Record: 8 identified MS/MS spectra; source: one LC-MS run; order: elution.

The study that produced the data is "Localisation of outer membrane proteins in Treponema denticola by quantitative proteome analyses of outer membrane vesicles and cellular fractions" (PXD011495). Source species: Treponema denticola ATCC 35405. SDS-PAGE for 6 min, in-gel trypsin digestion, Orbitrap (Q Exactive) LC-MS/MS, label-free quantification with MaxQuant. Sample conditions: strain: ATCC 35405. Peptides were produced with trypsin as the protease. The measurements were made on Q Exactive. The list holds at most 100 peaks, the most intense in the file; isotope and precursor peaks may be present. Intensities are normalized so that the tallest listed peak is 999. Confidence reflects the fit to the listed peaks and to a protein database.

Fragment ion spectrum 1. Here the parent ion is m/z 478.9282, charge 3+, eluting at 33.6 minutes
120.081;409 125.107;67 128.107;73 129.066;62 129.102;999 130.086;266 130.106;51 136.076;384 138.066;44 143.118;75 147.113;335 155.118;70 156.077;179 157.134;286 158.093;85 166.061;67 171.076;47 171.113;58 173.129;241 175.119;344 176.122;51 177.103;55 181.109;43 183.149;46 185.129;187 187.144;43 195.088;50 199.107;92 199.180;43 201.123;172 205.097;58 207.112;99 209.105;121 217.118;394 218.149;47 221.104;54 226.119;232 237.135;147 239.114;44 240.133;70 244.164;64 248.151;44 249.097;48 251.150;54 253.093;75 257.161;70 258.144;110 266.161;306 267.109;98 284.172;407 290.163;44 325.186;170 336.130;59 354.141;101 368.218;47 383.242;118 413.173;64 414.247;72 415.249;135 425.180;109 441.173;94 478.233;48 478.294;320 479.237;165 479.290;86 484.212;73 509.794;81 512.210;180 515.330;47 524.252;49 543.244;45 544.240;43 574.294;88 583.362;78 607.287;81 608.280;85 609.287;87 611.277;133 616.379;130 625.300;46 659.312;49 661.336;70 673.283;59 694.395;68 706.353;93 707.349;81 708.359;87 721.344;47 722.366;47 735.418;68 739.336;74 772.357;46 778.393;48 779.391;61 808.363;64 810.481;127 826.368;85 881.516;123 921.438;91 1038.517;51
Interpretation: LSSEHAVQSIVHK - 99%
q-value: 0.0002
Peak identities:
  129.10 y1-H2O
  130.09 y1-NH3
  130.11 y1-H2O isotope
  147.11 y1
  173.13 a2
  201.12 b2
  266.16 y2-H2O
  284.17 y2
  336.13 internal SEH-H2O
  354.14 internal SEH
  383.24 y3
  425.18 internal SEHA
  441.17 internal SSEH
  509.79 y9 2+
  583.36 y5
  607.29 b6-H2O
  625.30 b6
  661.34 y12 2+
  694.40 y6-NH3
  706.35 b7-H2O
  810.48 y7
  881.52 y8
  921.44 b9-H2O

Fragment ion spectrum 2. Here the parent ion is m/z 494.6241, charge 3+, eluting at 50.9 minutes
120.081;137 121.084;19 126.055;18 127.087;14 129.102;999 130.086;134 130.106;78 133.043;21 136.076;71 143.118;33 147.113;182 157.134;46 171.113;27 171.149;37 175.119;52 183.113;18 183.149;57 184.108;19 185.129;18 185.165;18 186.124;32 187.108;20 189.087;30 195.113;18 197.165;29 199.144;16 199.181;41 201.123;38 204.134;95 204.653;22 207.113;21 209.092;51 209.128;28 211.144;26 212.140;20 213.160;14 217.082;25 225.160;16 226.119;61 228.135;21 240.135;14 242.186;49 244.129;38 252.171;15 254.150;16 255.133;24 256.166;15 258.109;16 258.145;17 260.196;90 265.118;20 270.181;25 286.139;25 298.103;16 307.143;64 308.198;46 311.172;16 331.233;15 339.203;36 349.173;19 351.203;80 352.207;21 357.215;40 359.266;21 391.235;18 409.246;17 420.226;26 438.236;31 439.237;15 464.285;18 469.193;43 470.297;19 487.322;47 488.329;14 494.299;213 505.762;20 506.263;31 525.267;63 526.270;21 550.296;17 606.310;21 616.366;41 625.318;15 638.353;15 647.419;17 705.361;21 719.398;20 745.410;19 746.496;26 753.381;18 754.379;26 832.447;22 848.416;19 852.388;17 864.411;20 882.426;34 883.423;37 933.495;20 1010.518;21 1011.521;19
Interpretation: IKPPLTSEEGAVLK - 99%
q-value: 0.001
Peak identities:
  129.10 y1-H2O
  130.09 y1-NH3
  130.11 y1-H2O isotope
  147.11 y1
  225.16 b2-NH3
  242.19 b2
  260.20 y2
  359.27 y3
  470.30 y5-NH3
  487.32 y5
  488.33 y5 isotope
  616.37 y6
  745.41 y7
  832.45 y8
  933.50 y9
Apparently also in the isolation window: DKLIKEDLSSFGK, 3+, precursor 493.94. Ions: y2 204.13, b2 244.13, y3 351.20, b3 357.22, y4 438.24, y5 525.27, y6 638.35, y7 753.38, y8 882.43, y9 1010.52

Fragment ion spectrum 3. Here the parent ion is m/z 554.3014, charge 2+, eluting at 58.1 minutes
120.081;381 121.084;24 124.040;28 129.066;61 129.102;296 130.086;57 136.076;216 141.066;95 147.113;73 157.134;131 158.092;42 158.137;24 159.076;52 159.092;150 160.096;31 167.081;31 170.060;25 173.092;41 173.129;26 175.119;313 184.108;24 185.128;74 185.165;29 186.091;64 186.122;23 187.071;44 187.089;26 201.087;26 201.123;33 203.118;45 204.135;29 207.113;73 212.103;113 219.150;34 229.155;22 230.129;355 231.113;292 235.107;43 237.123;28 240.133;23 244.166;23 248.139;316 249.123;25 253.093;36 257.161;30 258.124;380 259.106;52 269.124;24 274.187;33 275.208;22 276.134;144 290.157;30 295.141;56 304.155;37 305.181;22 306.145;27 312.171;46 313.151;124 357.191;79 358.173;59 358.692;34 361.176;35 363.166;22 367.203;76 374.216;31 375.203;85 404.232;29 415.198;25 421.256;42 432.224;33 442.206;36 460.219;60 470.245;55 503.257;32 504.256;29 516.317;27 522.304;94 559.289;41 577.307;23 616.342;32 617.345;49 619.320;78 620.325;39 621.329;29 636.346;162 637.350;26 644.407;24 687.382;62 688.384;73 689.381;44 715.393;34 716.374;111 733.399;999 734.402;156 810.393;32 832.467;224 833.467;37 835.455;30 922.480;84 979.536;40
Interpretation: QFVPNTFVR - 99%
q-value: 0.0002
Peak identities:
  120.08 imm. F
  121.08 imm. F isotope
  158.09 y1-NH3
  175.12 y1
  184.11 internal PN-CO
  212.10 internal PN
  231.11 internal TF-H2O
  248.14 a2
  249.12 internal TF
  257.16 y2-NH3
  258.12 b2-H2O
  259.11 b2-NH3
  274.19 y2
  276.13 b2
  295.14 internal PNT-H2O
  313.15 internal PNT
  357.19 b3-H2O
  358.17 b3-NH3
  358.69 y6-NH3 2+
  363.17 internal NTF
  367.20 y6 2+
  375.20 b3
  404.23 y3-NH3
  421.26 y3
  460.22 internal PNTF
  522.30 y4
  559.29 internal PNTFV
  619.32 y5-NH3
  620.33 y5-NH3 isotope
  621.33 y5-NH3 2nd isotope
  636.35 y5
  637.35 y5 isotope
  715.39 y6-H2O
  716.37 y6-NH3
  733.40 y6
  734.40 y6 isotope
  832.47 y7
  833.47 y7 isotope
  979.54 y8

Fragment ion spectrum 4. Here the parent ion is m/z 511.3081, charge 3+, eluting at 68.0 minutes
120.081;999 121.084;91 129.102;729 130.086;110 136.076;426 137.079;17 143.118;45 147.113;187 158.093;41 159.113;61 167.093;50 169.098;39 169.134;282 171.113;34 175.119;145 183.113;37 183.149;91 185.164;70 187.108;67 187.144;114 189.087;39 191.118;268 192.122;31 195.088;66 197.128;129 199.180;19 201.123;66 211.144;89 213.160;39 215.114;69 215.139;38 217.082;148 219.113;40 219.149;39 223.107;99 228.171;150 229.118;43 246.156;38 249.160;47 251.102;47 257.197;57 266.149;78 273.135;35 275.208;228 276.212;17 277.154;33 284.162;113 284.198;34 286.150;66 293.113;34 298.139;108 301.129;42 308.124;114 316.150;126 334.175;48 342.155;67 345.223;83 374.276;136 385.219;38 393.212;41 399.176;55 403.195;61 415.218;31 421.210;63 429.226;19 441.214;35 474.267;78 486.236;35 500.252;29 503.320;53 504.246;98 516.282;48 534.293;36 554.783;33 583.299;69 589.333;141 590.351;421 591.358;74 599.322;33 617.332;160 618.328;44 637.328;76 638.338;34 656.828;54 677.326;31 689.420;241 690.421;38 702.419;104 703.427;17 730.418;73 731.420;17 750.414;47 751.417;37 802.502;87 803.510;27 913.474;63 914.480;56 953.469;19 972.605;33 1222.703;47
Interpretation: LPVSYGLLVSEVKK - 99%
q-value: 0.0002
Peak identities:
  129.10 y1-H2O
  130.09 y1-NH3
  136.08 imm. Y
  137.08 imm. Y isotope
  147.11 y1
  183.15 a2
  211.14 b2
  257.20 y2-H2O
  266.15 internal PVS-H2O
  275.21 y2
  276.21 y2 isotope
  284.16 internal PVS
  284.20 internal GLL
  298.14 internal VSE-H2O
  308.12 internal SYG
  316.15 internal VSE
  334.18 internal YGL
  374.28 y3
  415.22 internal VSEV
  421.21 internal SYGL
  503.32 y4
  504.25 internal PVSYG
  589.33 a6
  590.35 y5
  591.36 y5 isotope
  599.32 b6-H2O
  617.33 b6
  689.42 y6
  690.42 y6 isotope
  702.42 a7
  703.43 a7 isotope
  730.42 b7
  731.42 b7 isotope
  802.50 y7
  803.51 y7 isotope
  972.61 y9
  1222.70 y11

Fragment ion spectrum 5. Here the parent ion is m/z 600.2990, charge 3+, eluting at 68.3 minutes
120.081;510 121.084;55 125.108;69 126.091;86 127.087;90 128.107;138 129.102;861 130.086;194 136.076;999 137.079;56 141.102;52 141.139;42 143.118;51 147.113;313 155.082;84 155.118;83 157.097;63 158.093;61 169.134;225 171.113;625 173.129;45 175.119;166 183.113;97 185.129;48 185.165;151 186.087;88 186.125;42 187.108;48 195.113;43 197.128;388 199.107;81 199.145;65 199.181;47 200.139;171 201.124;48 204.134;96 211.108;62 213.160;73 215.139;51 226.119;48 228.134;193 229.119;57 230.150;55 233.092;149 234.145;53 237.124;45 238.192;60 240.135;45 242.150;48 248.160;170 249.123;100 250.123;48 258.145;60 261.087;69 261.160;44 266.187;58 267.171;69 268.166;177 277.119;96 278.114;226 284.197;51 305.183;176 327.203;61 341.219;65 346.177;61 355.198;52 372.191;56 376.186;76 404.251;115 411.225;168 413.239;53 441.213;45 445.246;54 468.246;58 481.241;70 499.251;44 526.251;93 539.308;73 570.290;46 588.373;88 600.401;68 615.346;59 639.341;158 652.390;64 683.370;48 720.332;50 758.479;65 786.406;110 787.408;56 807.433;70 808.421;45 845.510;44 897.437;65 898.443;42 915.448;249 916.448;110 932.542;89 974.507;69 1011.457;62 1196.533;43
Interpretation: YNLVINAGFSHDFSSK - 90%
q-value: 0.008
Peak identities:
  120.08 imm. F
  121.08 imm. F isotope
  129.10 y1-H2O
  130.09 y1-NH3
  136.08 imm. Y
  137.08 imm. Y isotope
  147.11 y1
  234.15 y2
  261.09 b2-NH3
  278.11 b2
  327.20 internal NLV
  468.25 y4
  720.33 y6
  974.51 b9-H2O
  1011.46 y9
  1196.53 y11

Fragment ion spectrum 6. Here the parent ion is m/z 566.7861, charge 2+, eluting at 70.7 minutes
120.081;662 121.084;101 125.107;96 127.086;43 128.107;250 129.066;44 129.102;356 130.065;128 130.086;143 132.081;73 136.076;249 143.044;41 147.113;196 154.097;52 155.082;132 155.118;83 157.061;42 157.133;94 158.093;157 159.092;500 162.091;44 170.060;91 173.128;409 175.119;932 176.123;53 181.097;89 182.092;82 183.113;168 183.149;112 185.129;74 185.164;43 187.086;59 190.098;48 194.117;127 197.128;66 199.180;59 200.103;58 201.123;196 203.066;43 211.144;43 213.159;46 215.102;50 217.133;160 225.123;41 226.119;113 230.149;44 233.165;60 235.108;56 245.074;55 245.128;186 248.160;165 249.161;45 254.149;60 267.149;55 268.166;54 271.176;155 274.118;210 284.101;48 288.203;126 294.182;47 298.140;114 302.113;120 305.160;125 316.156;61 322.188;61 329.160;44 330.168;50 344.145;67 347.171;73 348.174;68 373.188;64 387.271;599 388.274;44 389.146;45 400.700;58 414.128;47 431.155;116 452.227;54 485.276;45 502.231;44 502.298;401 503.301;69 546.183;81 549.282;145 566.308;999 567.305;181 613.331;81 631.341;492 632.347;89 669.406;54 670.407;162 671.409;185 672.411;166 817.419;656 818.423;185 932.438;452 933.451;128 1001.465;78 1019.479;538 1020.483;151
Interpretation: LSDWEDVLR - 99%
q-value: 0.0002
Peak identities:
  158.09 y1-NH3
  159.09 imm. W
  173.13 a2
  175.12 y1
  176.12 y1 isotope
  183.11 b2-H2O
  185.16 internal VL-CO
  201.12 b2
  203.07 internal SD
  213.16 internal VL
  215.10 internal DV
  245.07 internal ED
  271.18 y2-NH3
  274.12 internal DW-CO
  288.20 y2
  298.14 b3-H2O
  302.11 internal DW
  344.15 internal EDV
  387.27 y3
  388.27 y3 isotope
  389.15 internal SDW
  400.70 y6-NH3 2+
  431.16 internal DWE
  485.28 y4-NH3
  502.23 b4
  502.30 y4
  503.30 y4 isotope
  546.18 internal DWED
  613.33 y5-H2O
  631.34 y5
  632.35 y5 isotope
  817.42 y6
  818.42 y6 isotope
  932.44 y7
  1001.47 y8-H2O
  1019.48 y8
  1020.48 y8 isotope

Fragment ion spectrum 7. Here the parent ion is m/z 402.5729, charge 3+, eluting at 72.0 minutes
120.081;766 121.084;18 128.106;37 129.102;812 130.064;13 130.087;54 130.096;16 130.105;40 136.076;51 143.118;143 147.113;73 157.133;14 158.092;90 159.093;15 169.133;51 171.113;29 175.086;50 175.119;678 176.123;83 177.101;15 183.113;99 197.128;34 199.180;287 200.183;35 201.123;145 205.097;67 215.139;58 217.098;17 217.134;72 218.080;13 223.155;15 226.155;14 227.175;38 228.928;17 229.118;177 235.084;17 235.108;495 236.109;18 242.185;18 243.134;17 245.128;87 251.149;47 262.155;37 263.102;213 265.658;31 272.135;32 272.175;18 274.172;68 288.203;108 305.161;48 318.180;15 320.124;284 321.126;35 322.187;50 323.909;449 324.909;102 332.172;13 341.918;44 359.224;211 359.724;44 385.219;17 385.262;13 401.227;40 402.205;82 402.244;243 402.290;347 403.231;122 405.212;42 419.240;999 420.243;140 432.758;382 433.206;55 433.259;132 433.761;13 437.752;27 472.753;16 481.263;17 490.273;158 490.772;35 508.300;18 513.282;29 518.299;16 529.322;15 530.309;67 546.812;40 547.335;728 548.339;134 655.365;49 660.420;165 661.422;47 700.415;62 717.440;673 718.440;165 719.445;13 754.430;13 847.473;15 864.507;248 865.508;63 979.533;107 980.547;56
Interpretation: ILDFGIKPFR - 99%
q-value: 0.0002
Peak identities:
  120.08 imm. F
  121.08 imm. F isotope
  143.12 internal GI-CO
  158.09 y1-NH3
  171.11 internal GI
  175.12 y1
  176.12 y1 isotope
  177.10 internal FG-CO
  199.18 a2
  200.18 a2 isotope
  201.12 internal LD-CO
  205.10 internal FG
  217.13 internal PF-CO
  226.16 internal KP
  227.18 b2
  229.12 internal LD
  235.11 internal DF-CO
  236.11 internal DF-CO isotope
  242.19 internal IK
  245.13 internal PF
  263.10 internal DF
  265.66 y4-NH3 2+
  274.17 y4 2+
  305.16 y2-NH3
  318.18 internal FGI
  320.12 internal DFG
  321.13 internal DFG isotope
  322.19 y2
  359.22 y6 2+
  359.72 y6 2+ isotope
  401.23 y3-H2O
  419.24 y3
  420.24 y3 isotope
  432.76 y7 2+
  433.21 internal LDFG
  433.26 y7 2+ isotope
  433.76 y7 2+ 2nd isotope
  481.26 y8-H2O 2+
  490.27 y8 2+
  490.77 y8 2+ isotope
  529.32 y4-H2O
  530.31 y4-NH3
  546.81 y9 2+
  547.34 y4
  548.34 y4 isotope
  660.42 y5
  661.42 y5 isotope
  700.42 y6-NH3
  717.44 y6
  718.44 y6 isotope
  719.45 y6 2nd isotope
  864.51 y7
  865.51 y7 isotope
  979.53 y8

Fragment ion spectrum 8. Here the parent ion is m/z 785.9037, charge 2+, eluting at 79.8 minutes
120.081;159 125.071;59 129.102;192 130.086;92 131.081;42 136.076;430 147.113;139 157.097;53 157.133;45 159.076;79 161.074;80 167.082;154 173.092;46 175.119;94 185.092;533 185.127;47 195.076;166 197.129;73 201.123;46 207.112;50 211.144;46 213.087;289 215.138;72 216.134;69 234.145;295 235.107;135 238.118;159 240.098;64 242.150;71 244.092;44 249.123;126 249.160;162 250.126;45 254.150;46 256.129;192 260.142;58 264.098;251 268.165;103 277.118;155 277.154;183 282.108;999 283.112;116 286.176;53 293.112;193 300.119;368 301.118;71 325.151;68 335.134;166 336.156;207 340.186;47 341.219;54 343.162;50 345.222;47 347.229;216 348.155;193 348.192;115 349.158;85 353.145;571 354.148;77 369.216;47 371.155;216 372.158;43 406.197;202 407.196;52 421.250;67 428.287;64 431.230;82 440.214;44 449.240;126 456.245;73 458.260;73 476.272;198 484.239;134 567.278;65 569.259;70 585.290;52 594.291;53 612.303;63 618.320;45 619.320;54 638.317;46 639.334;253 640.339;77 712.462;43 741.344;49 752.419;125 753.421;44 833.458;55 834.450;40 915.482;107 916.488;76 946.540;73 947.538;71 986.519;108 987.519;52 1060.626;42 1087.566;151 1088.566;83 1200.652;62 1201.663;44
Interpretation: DPSALTAYLYELSK - 99%
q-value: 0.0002
Peak identities:
  129.10 y1-H2O
  130.09 y1-NH3
  131.08 internal SA-CO
  136.08 imm. Y
  147.11 y1
  157.13 internal AL-CO
  159.08 internal SA
  173.09 internal TA
  185.09 a2
  185.13 internal AL
  195.08 b2-H2O
  197.13 internal LT-H2O
  201.12 internal LS
  207.11 internal AY-CO
  213.09 b2
  215.14 internal LT
  216.13 y2-H2O
  234.15 y2
  235.11 internal AY
  238.12 internal PSA-H2O
  249.16 internal YL-CO
  256.13 internal PSA
  268.17 internal ALT-H2O
  277.15 internal YL
  282.11 b3-H2O
  283.11 b3-H2O isotope
  286.18 internal ALT
  293.11 internal YE
  300.12 b3
  336.16 internal TAY
  343.16 a4
  347.23 y3
  348.19 internal AYL
  353.15 b4-H2O
  354.15 b4-H2O isotope
  369.22 internal PSAL
  371.16 b4
  372.16 b4 isotope
  406.20 internal LYE
  407.20 internal LYE isotope
  449.24 y7-H2O 2+
  456.25 a5
  458.26 y4-H2O
  476.27 y4
  484.24 b5
  567.28 b6-H2O
  569.26 internal YLYE
  585.29 b6
  638.32 b7-H2O
  639.33 y5
  640.34 y5 isotope
  752.42 y6
  753.42 y6 isotope
  915.48 y7
  916.49 y7 isotope
  986.52 y8
  987.52 y8 isotope
  1087.57 y9
  1088.57 y9 isotope
  1200.65 y10
  1201.66 y10 isotope